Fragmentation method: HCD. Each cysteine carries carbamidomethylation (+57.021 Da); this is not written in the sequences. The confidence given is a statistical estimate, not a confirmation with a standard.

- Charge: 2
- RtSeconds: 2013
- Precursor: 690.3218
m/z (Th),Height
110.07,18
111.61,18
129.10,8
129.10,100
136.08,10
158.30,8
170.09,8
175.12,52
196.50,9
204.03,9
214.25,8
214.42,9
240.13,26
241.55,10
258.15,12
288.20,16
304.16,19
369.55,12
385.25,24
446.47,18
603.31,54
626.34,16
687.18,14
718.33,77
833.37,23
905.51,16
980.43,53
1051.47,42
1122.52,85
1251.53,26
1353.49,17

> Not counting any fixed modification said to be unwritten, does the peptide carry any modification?
No, there is none to report.

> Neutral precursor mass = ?
The neutral mass is 1378.629 Da, from (m/z − 1.00728) × 2.

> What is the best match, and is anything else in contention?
{"KEAAFDDAVEER": "99%"}

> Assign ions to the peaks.
  175.12 y1
  240.13 b2-H2O
  258.15 b2
  304.16 y2
  603.31 y5
  718.33 y6
  833.37 y7
  980.43 y8
  1051.47 y9
  1122.52 y10
  1251.53 y11